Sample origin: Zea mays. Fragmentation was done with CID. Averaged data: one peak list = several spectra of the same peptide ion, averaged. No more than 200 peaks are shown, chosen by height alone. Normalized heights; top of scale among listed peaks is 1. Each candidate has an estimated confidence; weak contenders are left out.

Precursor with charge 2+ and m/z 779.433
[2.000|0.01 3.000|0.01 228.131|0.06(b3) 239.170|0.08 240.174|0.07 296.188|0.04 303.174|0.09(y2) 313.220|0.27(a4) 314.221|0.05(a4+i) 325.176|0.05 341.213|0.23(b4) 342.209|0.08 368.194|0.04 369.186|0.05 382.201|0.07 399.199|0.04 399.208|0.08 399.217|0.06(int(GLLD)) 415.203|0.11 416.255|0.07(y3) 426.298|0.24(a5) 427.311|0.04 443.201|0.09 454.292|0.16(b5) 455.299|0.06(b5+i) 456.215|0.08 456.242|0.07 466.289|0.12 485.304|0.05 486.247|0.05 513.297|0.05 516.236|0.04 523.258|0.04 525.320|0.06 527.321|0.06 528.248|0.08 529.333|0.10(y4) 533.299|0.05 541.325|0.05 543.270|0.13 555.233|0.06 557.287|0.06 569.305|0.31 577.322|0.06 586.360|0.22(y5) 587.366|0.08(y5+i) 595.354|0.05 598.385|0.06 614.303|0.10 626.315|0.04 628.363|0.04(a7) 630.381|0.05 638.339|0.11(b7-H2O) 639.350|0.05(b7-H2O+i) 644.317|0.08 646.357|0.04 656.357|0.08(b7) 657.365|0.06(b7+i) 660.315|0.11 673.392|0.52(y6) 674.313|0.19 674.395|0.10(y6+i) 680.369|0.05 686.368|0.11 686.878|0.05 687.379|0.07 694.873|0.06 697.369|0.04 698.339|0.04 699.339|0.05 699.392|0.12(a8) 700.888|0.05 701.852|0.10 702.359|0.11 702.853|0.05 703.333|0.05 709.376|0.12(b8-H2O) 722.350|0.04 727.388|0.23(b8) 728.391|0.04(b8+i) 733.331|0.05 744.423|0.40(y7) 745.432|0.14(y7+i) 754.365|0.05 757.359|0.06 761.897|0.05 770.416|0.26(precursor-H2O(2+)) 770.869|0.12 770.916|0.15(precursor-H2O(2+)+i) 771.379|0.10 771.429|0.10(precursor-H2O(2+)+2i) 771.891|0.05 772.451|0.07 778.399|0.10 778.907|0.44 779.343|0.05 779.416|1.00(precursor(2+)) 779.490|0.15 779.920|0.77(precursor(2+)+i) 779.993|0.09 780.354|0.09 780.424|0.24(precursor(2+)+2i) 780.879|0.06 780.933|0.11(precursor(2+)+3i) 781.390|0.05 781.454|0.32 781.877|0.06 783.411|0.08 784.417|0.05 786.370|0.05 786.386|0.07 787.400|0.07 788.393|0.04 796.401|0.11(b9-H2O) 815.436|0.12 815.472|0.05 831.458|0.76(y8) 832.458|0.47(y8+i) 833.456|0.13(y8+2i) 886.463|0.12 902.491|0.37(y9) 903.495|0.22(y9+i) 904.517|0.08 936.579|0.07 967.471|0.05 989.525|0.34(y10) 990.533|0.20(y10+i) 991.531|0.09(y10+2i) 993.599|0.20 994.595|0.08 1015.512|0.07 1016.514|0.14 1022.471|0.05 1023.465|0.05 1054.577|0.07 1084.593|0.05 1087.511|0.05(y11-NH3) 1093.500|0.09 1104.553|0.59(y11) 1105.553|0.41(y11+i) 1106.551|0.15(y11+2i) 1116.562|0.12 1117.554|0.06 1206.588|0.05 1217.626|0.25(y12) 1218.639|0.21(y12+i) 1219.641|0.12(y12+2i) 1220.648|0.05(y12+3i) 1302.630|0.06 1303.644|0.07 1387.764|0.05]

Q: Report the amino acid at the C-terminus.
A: Arginine, R.

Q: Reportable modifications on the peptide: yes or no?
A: No modification to report.

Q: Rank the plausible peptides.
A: GLGLLDSASASGLLQR - 99%

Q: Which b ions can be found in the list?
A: b3, b4, b5, b7 and b8.

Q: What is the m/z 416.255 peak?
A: The signal at m/z 416.255 corresponds to y3, namely the last 3 residues (LQR), charge 1+.

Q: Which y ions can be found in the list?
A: y2, y3, y4, y5, y6, y7, y8, y9, y10, y11 and y12.